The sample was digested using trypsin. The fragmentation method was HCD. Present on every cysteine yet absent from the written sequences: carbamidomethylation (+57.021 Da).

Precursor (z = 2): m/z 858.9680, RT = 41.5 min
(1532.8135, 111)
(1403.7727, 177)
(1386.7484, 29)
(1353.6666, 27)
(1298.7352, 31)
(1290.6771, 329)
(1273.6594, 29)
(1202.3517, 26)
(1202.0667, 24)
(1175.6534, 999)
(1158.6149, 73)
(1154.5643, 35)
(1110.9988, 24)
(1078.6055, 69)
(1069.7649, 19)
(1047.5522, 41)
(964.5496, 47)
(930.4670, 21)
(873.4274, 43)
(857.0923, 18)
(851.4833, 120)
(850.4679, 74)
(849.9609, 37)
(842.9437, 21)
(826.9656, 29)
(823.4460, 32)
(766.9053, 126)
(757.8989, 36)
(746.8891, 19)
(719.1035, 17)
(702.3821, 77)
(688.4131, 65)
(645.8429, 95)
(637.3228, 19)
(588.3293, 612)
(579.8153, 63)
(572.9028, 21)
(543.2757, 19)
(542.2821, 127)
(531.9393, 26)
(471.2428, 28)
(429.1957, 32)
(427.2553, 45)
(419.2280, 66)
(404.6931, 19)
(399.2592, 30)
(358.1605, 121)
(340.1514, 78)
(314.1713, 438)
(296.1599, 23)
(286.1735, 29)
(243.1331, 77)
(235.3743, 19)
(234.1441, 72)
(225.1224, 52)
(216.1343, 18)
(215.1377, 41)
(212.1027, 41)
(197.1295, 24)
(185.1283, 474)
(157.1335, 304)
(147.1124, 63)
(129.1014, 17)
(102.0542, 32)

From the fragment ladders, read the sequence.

The precursor is at m/z 858.9680, its charge is 2+, and its neutral mass is 1715.921 Da.

y ladder as read from the C-terminus, with water plus a proton (19.018) as the base:
y1 147.1124: +128.0946 = K
y2 234.1441: +87.0317 = S
y4 419.2280: +185.0839 = a gap that could be A + N, or G + Q
y6 688.4131: +269.1851 = a gap that could be L/I + R
y7 851.4833: +163.0702 = Y
y8 964.5496: +113.0663 = L/I
y9 1078.6055: +114.0559 = N
y10 1175.6534: +97.0479 = P
y11 1290.6771: +115.0237 = D
y12 1403.7727: +113.0956 = L/I
y13 1532.8135: +129.0408 = E
The last y ion falls 184.12 short of MH+, which corresponds to a gap that could be A + L/I

b series, N-terminal end first, starting from the mass of a proton (1.007):
b2 185.1283: +184.1210 = a gap that could be A + L/I
b3 314.1713: +129.0430 = E
b4 427.2553: +113.0840 = L/I
b5 542.2821: +115.0268 = D

Result: [184.1210]ELDPNLY[269.1851][185.0839]SK, incomplete where a mass is shown. Any L could be I.

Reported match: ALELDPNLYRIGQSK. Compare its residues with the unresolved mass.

AL accounts for the 184.1210 gap (calc. 184.121).
RI accounts for the 269.1851 gap (calc. 269.185).
GQ accounts for the 185.0839 gap (calc. 185.080).
Total: 1715.921 Da calculated, 1715.921 Da from the precursor.

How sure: 0.99
Peak identities: 102.0542 = Imm-E | 129.1014 = y1-H2O | 147.1124 = y1 | 157.1335 = a2 | 185.1283 = b2 | 212.1027 = int(PN) | 215.1377 = int(LE-CO) | 216.1343 = y2-H2O | 225.1224 = int(LE-H2O) | 234.1441 = y2 | 243.1331 = int(LE) | 286.1735 = a3 | 296.1599 = b3-H2O | 314.1713 = b3 | 340.1514 = int(ELD-H2O) | 358.1605 = int(ELD) | 399.2592 = a4 | 419.2280 = y4 | 427.2553 = b4 | 471.2428 = int(LELD) | 542.2821 = b5 | 579.8153 = y10-NH3(2+) | 588.3293 = y10(2+) | 637.3228 = y11-NH3(2+) | 645.8429 = y11(2+) | 688.4131 = y6 | 702.3821 = y12(2+) | 757.8989 = y13-H2O(2+) | 766.9053 = y13(2+) | 823.4460 = y14(2+) | 849.9609 = parent-H2O(2+) | 850.4679 = parent-NH3(2+) | 851.4833 = y7 | 964.5496 = y8 | 1078.6055 = y9 | 1158.6149 = y10-NH3 | 1175.6534 = y10 | 1273.6594 = y11-NH3 | 1290.6771 = y11 | 1298.7352 = b11 | 1386.7484 = y12-NH3 | 1403.7727 = y12 | 1532.8135 = y13